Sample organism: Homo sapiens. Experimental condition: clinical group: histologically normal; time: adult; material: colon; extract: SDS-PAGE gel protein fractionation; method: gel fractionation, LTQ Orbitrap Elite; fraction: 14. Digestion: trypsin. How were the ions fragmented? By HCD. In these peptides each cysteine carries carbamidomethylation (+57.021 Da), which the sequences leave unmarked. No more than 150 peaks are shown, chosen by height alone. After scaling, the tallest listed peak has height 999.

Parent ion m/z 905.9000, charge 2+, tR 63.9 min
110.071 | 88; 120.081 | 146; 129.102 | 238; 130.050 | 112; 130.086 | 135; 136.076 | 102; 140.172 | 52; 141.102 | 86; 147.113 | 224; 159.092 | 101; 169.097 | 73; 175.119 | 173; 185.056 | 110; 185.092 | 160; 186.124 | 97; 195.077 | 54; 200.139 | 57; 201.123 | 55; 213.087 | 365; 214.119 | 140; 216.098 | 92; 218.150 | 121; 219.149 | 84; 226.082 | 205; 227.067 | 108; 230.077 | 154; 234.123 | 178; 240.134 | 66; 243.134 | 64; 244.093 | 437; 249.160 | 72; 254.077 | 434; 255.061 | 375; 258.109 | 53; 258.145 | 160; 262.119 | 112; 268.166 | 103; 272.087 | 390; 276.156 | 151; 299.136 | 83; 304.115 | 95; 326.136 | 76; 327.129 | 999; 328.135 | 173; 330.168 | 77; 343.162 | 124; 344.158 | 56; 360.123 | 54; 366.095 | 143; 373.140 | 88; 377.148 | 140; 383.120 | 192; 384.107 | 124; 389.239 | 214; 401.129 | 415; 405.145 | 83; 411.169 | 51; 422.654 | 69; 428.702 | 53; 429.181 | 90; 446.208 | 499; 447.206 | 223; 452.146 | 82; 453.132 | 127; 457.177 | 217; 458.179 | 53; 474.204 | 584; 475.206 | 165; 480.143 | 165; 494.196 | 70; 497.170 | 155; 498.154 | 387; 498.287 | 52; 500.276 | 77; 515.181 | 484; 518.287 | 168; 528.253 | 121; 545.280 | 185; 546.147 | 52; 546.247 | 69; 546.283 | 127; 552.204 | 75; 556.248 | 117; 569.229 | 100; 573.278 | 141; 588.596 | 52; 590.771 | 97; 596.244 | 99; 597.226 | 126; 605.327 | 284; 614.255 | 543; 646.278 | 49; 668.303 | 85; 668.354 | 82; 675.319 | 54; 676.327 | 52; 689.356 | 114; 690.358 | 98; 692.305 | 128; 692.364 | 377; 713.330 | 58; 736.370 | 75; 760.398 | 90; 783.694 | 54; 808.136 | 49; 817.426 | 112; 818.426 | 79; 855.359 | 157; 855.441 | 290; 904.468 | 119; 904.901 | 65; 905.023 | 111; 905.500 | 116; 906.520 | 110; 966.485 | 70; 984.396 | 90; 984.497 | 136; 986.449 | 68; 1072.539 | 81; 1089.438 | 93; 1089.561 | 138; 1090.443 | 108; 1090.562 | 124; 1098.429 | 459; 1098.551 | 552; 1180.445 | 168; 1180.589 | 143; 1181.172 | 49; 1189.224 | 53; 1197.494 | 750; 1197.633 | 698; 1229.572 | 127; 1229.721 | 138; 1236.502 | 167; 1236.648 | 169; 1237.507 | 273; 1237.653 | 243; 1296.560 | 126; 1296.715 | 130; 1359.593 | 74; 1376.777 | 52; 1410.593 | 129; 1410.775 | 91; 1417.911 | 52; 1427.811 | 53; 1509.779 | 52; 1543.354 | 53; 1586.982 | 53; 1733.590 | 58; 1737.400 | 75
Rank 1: [+42.0106]-DNENVVNEYSSELEK
How sure: almost certain
Modified residues: acetylation on the N-terminus | Chemical formula: C75H115N19O33 | Error: -2.8 ppm | Backbone bonds with an ion: 6 of 14 | Organism: Homo sapiens | Observed mass: 1809.785 Da | Residues whose order the peaks leave open: D1-N2, N4-S11
Ion assignments:
m/z 244.09: a2
m/z 254.08: b2-H2O
m/z 401.13: b3
m/z 272.09: b2
m/z 255.06: b2-NH3
m/z 129.10: y1-H2O
m/z 147.11: y1
m/z 389.24: y3
m/z 383.12: b3-H2O
m/z 518.29: y4
m/z 258.15: y2-H2O
m/z 276.16: y2
m/z 130.09: y1-NH3
m/z 343.16: int. ENV
m/z 384.11: b3-NH3
m/z 130.05: a1
m/z 136.08: imm(Y)
m/z 590.77: y10-NH3(2+)
m/z 304.12: int. SSE
m/z 373.14: a3
m/z 500.28: y4-H2O
m/z 330.17: int. SEL
m/z 675.32: y6-NH3